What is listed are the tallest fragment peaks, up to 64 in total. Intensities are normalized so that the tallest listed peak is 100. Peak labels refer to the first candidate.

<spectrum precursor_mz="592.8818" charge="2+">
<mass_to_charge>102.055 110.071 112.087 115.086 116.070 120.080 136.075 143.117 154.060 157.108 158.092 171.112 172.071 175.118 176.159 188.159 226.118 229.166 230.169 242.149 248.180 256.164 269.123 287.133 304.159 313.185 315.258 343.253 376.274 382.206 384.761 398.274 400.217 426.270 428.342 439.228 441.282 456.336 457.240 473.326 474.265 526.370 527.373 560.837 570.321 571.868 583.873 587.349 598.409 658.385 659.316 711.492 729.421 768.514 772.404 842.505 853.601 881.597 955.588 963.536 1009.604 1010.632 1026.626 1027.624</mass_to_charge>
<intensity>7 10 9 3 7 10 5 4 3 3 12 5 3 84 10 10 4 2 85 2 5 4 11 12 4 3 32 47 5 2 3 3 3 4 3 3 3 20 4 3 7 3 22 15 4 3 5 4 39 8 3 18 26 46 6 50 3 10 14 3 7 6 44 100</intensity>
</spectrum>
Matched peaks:
102.06 → immonium E
112.09 → immonium R-NH3
143.12 → internal LG-CO
157.11 → y1-H2O
158.09 → y1-NH3
171.11 → internal LG
175.12 → y1
230.17 → whole tag
242.15 → internal ALG
256.16 → internal IAA
287.13 → y2-NH3
304.16 → y2
313.19 → internal AALG
315.26 → a1
343.25 → b1
400.22 → y3-NH3
428.34 → a2
456.34 → b2
457.24 → y4-NH3
474.27 → y4
527.37 → b3
570.32 → y5-NH3
583.87 → p-H2O 2+
587.35 → y5
598.41 → b4
658.39 → y6
711.49 → b5
729.42 → y7
768.51 → b6
842.51 → y8
853.60 → a7
881.60 → b7
1010.63 → b8
Best candidate: (tmt)-IIAALGLER, probability 99%
Modified residues: a TMT 6/10/11-plex tag on the N-terminus; Chemical formula: C51[13C]4H98N13[15N]O14; Theoretical neutral mass: 1183.7491 Da; Error: -0.1 ppm; Explained intensity: 66%; Protein's organism: Nematostella vectensis

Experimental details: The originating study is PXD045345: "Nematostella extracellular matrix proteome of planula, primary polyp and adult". The sample under study is from Nematostella vectensis. Experimental condition: material: decellularized mesoglea (extracellular matrix). Protease: trypsin. Spectra from Q Exactive.